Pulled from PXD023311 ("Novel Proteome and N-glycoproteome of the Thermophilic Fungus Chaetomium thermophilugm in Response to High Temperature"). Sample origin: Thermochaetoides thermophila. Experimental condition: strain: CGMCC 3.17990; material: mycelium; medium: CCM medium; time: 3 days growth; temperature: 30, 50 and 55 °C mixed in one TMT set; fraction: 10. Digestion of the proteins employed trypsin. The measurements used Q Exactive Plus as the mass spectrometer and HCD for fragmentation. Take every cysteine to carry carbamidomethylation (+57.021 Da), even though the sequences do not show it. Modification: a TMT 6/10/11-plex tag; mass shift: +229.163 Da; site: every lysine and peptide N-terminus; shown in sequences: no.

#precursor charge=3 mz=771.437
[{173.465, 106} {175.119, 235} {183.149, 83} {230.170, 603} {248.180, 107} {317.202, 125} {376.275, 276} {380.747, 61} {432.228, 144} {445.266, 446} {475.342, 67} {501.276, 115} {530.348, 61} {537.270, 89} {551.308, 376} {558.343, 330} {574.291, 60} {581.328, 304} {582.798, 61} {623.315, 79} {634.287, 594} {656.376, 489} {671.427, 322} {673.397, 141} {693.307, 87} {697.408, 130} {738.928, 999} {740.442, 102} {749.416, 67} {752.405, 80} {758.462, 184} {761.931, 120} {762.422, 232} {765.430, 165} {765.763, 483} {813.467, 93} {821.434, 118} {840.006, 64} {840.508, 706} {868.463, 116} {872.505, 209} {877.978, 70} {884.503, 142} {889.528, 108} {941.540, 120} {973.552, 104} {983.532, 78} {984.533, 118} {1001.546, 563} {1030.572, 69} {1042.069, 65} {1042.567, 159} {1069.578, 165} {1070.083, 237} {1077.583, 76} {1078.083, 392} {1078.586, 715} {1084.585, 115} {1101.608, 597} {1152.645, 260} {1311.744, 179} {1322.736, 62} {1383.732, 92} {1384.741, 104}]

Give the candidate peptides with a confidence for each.
SQLLSNEPLPDEVKER, probability 90%

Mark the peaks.
175.119	y1
230.170	cleaved tag
317.202	b1
380.747	y4++
530.348	a3
551.308	y7++
558.343	b3
656.376	y9++
671.427	b4
740.442	b5-H2O
758.462	b5
765.430	p-H2O+++
765.763	p-NH3+++
821.434	y12++
872.505	b6
877.978	y13++
889.528	y5
973.552	a7
983.532	b7-H2O
1001.546	b7
1084.585	y7-NH3
1101.608	y7
1311.744	y9

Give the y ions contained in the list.
y1, y4, y5, y7, y9, y12 and y13.

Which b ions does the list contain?
b1, b3, b4, b5, b6 and b7.